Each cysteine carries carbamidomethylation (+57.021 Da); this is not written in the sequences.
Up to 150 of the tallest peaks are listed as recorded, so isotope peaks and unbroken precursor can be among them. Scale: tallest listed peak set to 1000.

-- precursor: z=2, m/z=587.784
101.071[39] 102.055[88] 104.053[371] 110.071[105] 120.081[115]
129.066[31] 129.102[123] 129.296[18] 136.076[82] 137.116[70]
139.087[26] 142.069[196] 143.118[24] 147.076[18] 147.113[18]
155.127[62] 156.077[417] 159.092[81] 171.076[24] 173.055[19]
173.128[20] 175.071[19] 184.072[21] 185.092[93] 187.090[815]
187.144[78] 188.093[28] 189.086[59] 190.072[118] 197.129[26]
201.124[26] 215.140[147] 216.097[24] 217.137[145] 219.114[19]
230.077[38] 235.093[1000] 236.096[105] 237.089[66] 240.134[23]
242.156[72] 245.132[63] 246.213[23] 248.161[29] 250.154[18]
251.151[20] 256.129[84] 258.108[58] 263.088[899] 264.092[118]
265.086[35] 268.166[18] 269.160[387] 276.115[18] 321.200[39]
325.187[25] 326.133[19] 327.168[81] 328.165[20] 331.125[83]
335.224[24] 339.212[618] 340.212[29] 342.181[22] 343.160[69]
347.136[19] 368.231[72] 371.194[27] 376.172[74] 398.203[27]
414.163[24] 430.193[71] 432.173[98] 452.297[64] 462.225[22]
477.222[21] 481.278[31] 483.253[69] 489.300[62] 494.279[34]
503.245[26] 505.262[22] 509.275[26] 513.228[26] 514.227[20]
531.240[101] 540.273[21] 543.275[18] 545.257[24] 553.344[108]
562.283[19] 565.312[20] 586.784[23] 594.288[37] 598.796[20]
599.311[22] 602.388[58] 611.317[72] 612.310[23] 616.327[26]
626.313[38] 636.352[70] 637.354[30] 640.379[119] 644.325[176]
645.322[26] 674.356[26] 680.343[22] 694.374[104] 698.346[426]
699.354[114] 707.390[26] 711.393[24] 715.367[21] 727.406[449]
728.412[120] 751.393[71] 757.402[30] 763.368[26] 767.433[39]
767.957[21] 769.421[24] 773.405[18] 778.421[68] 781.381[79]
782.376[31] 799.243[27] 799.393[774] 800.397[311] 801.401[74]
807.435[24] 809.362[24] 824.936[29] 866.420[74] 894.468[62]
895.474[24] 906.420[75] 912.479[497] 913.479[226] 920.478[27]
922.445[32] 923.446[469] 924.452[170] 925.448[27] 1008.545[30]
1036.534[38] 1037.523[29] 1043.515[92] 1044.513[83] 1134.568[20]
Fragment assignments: 156.077 = y1 +H; 269.160 = y2 +L; 368.231 = y3 +V; 483.253 = y4 +D; 611.317 = y5 +Q; 698.346 = y6 +S; 799.393 = y7 +T; 912.479 = y8 +I; 1043.515 = y9 +M; 263.088 = b2 +MM; 376.172 = b3 +I; 477.222 = b4 +T; 251.151 = y2-H2O; 594.288 = y5-NH3; 781.381 = y7-H2O; 894.468 = y8-H2O; 235.093 = a2; 171.076 = int(TS-H2O); 187.144 = int(IT-CO); 189.086 = int(TS); 197.129 = int(IT-H2O); 215.140 = int(IT); 216.097 = int(SQ); 217.137 = int(MI-CO); 245.132 = int(MI); 331.125 = int(SQD); 343.160 = int(QDV); 430.193 = int(SQDV); 432.173 = int(TSQD); 101.071 = imm(Q); 104.053 = imm(M); 110.071 = imm(H); 236.096 = a2 M+1; 264.092 = b2 M+1; 699.354 = y6 M+1; 800.397 = y7 M+1; 801.401 = y7 M+2; 895.474 = y8-H2O M+1; 913.479 = y8 M+1; 1044.513 = y9 M+1
Best candidate: MMITSQDVLH, probability 99%
Monoisotopic mass: 1173.5522 Da | Intensity explained: 51% | Taxon: Homo sapiens | Neutral mass: 1173.553 Da | Order taken from the database: none

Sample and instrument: Sample: Homo sapiens. Sample details: extract: whole proteome; method: triplex SILAC (light/medium/heavy), basic reversed-phase fractionation, Q Exactive; silac mix: light DMSO, medium lenalidomide 1 uM, heavy lenalidomide 10 uM; fraction: 01. Fragmentation used: HCD.